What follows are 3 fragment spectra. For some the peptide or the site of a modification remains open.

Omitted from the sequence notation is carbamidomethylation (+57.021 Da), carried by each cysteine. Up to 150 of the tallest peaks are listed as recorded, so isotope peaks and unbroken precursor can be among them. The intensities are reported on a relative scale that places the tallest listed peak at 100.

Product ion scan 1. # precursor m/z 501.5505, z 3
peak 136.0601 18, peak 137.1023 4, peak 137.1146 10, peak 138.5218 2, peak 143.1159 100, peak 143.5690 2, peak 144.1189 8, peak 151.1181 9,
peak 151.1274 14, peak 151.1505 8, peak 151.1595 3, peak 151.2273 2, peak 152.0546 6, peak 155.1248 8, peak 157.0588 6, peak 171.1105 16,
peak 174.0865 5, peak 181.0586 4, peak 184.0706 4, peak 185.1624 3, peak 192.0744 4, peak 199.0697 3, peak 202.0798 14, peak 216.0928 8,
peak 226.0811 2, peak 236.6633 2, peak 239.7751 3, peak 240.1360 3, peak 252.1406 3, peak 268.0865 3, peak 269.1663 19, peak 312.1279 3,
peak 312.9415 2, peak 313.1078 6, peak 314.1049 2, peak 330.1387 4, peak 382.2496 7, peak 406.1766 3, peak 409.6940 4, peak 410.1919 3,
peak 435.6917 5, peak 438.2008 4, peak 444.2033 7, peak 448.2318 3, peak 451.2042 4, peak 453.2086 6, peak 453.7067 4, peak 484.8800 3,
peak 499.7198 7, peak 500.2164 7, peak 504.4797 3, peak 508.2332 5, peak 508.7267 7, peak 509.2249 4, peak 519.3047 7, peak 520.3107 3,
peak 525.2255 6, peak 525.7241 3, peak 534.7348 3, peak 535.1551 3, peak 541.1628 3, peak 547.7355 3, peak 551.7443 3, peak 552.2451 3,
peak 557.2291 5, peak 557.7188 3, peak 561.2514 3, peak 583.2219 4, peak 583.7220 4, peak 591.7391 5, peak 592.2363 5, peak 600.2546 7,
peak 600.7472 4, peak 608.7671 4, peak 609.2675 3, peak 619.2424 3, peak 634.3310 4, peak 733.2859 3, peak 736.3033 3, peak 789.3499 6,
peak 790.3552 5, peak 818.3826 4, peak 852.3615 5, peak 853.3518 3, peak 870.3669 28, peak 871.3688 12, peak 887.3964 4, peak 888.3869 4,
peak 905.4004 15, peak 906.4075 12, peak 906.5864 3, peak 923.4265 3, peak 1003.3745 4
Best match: GLNSQSS[+79.9663]DDHLNK[+8.0142]
Match probability: 0.95
Modified residues: phosphorylation on S7 and a heavy SILAC label on K13; Error: +0.5 ppm
Annotated peaks:
137.1146	y1-18
143.1159	a2
144.1189	a2 M+1
155.1248	y1
171.1105	b2
252.1406	y2-17
269.1663	y2
312.1279	int. NSQ-18
330.1387	int. NSQ
382.2496	y3
409.6940	y7-98^2
410.1919	y7-98^2 M+1
453.2086	y8-98^2
453.7067	y8-98^2 M+1
519.3047	y4
520.3107	y4 M+1
634.3310	y5
818.3826	y7-98
905.4004	y8-98
906.4075	y8-98 M+1
1003.3745	y8

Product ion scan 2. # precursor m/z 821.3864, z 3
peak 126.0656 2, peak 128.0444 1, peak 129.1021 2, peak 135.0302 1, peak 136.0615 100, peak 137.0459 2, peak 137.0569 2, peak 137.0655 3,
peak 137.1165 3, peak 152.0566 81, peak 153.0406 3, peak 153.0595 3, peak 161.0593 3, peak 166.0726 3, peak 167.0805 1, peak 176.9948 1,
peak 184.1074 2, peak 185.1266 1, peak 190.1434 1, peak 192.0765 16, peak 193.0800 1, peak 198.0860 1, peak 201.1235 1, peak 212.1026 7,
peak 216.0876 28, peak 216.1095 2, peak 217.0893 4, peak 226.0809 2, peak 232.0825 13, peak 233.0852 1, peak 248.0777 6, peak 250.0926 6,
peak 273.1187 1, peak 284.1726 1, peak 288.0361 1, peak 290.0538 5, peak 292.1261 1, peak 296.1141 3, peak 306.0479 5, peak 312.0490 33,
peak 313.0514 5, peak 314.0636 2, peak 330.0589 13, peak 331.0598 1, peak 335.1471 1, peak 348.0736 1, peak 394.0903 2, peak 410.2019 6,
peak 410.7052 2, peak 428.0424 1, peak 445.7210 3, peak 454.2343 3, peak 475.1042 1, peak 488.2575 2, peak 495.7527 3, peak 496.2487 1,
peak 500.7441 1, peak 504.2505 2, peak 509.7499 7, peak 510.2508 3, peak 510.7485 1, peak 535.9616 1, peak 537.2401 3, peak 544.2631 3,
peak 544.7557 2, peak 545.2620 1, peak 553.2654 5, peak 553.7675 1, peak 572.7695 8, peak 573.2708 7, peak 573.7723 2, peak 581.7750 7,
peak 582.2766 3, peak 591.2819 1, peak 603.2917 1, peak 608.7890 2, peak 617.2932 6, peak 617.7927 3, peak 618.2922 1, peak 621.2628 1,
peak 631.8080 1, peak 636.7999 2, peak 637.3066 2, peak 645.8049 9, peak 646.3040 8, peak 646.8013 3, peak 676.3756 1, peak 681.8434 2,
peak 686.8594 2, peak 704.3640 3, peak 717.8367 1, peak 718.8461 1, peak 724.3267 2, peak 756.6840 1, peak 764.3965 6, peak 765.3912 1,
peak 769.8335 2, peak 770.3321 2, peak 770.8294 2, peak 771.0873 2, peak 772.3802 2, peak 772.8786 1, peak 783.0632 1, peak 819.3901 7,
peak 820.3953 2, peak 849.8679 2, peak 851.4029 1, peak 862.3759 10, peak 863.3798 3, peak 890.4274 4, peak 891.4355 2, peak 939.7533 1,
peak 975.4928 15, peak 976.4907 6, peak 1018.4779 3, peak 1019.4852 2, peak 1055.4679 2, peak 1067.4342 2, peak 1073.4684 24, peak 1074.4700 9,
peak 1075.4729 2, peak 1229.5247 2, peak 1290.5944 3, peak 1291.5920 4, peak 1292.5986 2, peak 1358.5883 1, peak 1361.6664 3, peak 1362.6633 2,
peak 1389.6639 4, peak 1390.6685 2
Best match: R[+10.0083]EHASIDAQSGAGVPNPSTSAS[+79.9663]PK[+8.0142]
Match probability: 0.50
Alternatives: R[+10.0083]EHASIDAQSGAGVPNPSTS[+79.9663]ASPK[+8.0142] (prob. 0.20); R[+10.0083]EHASIDAQSGAGVPNPS[+79.9663]TSASPK[+8.0142] (prob. 0.15); R[+10.0083]EHASIDAQSGAGVPNPST[+79.9663]SASPK[+8.0142] (prob. 0.10)
Too few site-determining ions to place the modification firmly.
Source protein: NAD-dependent protein deacetylase sirtuin-2 (SIRT2, Q8IXJ6)
Annotated peaks, taking the likeliest candidate:
137.1165	y1-18
273.1187	int. QSG
410.2019	b7^2
410.7052	b7^2 M+1
445.7210	b8^2
488.2575	y10-98^2
500.7441	b9-18^2
504.2505	b4
509.7499	b9^2
510.2508	b9^2 M+1
510.7485	b9^2 M+2
537.2401	y10^2
544.2631	b10-18^2
544.7557	b10-17^2
545.2620	b10-17^2 M+1
553.2654	b10^2
553.7675	b10^2 M+1
572.7695	b11-18^2
573.2708	b11-18^2 M+1
573.7723	b11-18^2 M+2
581.7750	b11^2
582.2766	b11^2 M+1
591.2819	b5
608.7890	b12-17^2
617.2932	b12^2
617.7927	b12^2 M+1
618.2922	b12^2 M+2
636.7999	b13-18^2
637.3066	b13-18^2 M+1
645.8049	b13^2
646.3040	b13^2 M+1
646.8013	b13^2 M+2
676.3756	a6
704.3640	b6
764.3965	y8-98
765.3912	y8-98 M+1
819.3901	b7
820.3953	b7 M+1
862.3759	y8
863.3798	y8 M+1
890.4274	b8
891.4355	b8 M+1
975.4928	y10-98
976.4907	y10-98 M+1
1018.4779	b9
1019.4852	b9 M+1
1055.4679	y10-18
1073.4684	y10
1074.4700	y10 M+1
1075.4729	y10 M+2
1290.5944	b13
1291.5920	b13 M+1
1292.5986	b13 M+2
1361.6664	a14
1362.6633	a14 M+1
1389.6639	b14
1390.6685	b14 M+1

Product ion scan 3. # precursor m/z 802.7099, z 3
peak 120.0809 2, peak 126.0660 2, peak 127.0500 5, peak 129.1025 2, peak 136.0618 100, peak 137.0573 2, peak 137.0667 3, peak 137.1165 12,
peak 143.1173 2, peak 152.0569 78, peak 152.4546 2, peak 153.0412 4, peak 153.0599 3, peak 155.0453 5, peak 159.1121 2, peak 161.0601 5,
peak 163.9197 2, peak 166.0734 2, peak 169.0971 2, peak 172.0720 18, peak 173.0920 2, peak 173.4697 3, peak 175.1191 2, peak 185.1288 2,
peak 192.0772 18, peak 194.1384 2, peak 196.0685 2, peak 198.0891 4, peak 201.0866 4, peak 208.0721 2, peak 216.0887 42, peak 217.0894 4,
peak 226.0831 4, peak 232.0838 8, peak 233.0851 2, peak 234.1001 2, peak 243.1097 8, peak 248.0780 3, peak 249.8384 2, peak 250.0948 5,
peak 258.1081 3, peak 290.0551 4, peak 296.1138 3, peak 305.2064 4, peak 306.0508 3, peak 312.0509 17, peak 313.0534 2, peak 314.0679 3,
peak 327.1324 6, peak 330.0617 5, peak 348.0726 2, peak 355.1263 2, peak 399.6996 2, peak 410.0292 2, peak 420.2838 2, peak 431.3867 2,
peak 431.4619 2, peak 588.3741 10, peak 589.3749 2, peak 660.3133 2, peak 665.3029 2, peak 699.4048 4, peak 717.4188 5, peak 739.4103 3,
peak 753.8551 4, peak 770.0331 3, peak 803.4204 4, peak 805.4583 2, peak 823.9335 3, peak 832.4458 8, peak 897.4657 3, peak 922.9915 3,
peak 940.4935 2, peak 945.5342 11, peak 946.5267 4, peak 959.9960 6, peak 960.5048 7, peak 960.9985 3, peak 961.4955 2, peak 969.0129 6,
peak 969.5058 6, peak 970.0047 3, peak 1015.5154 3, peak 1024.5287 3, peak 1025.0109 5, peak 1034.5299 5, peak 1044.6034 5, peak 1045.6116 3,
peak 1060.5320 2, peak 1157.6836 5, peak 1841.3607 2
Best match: GNAEGS[+79.9663]SDEEGK[+8.0142]LVIDEPAK[+8.0142]EK[+8.0142]
Match probability: 0.60
Alternatives: GNAEGSS[+79.9663]DEEGK[+8.0142]LVIDEPAK[+8.0142]EK[+8.0142] (prob. 0.40)
Too few site-determining ions to place the modification firmly.
Source protein: Hepatoma-derived growth factor (HDGF, P51858)
Annotated peaks, taking the likeliest candidate:
137.1165	y1-18
155.0453	b2-17
172.0720	b2
226.0831	b3-17
243.1097	b3
355.1263	b4-17
420.2838	y3
588.3741	y5
589.3749	y5 M+1
699.4048	y6-18
717.4188	y6
832.4458	y7
897.4657	y16-17^2
940.4935	y17-98^2
945.5342	y8
946.5267	y8 M+1
969.0129	y18-98^2
969.5058	y18-98^2 M+1
970.0047	y18-98^2 M+2
1044.6034	y9
1045.6116	y9 M+1
1157.6836	y10

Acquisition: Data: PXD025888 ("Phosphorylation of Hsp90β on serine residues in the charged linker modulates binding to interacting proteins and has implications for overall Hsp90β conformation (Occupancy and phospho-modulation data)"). The biological source of the sample is Homo sapiens. Instrument: Orbitrap Fusion.